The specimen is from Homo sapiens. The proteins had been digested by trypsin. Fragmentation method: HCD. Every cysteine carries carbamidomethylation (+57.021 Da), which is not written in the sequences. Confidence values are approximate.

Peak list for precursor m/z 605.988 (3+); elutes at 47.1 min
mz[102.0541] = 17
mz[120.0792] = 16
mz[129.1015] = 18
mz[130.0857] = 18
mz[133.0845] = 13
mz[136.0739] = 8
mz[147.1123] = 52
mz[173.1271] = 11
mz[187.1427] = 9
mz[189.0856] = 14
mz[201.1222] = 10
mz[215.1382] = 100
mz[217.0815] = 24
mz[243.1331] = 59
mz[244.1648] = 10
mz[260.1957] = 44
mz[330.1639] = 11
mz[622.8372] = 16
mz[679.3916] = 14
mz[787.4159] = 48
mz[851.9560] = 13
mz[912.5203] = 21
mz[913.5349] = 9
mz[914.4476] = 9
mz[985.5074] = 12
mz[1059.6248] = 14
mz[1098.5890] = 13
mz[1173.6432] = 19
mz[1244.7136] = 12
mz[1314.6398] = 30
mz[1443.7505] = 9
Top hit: LESELANFGPRINDIK (confidence 99%)
Mods: none | Formula: C80H130N22O26 | Calculated mass: 1814.9527 Da | Matched intensity: 71% | Cleavages seen: 7 of 15 | Protein: Structural maintenance of chromosomes protein 1A (SMC1A, Q14683) | Location: 737-752 | Precursor neutral mass: 1814.942 Da
Fragment matches: [(215.1382, "a2"), (243.1331, "b2"), (147.1123, "y1"), (787.4159, "y14^2"), (260.1957, "y2"), (217.0815, "ES internal"), (912.5203, "y8"), (1173.6432, "y10"), (129.1015, "y1-H2O"), (130.0857, "y1-NH3"), (102.0541, "imm E"), (622.8372, "y11^2"), (120.0792, "imm F"), (189.0856, "ES-CO internal"), (330.1639, "b3")]